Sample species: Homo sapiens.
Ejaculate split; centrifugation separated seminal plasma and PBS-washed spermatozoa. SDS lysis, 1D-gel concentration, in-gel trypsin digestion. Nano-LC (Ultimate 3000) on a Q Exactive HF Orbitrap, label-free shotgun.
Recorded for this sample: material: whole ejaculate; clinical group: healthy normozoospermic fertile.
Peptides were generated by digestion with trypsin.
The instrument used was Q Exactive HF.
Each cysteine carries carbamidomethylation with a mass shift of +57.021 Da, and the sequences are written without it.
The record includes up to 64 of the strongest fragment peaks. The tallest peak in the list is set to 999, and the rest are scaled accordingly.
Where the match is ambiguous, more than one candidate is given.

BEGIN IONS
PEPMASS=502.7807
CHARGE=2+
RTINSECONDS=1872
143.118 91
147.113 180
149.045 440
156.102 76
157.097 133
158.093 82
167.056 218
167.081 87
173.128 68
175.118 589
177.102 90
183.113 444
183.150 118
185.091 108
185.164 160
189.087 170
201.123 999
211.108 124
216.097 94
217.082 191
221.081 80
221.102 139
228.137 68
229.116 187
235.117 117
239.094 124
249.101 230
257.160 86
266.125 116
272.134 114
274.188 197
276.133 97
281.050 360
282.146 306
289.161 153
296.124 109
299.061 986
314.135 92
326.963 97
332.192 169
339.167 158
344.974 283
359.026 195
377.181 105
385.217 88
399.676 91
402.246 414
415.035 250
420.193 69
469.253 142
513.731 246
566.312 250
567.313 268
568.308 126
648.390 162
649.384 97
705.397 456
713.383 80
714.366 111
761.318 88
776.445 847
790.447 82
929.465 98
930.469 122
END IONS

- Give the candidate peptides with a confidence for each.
  EVAGFVLNR (0.99)

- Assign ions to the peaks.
    201.123 a2
  776.445 y7
  175.118 y1
  705.397 y6
  402.246 y3
  282.146 b3-H2O
  229.116 b2
  648.390 y5
  339.167 b4-H2O
  289.161 y2
  211.108 b2-H2O
  272.134 y2-NH3
  276.133 int(AGF)
  385.217 y3-NH3
  158.093 y1-NH3

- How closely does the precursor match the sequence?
  Theory gives m/z 502.7798; the error is then +1.8 ppm.

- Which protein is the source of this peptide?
  Lambda-crystallin homolog (CRYL1, Q9Y2S2), residues 189 to 197.

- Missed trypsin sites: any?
  Missed cleavages: none.

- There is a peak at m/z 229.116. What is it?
  That peak, m/z 229.116, is b2: the first 2 residues (EV), charge 1+.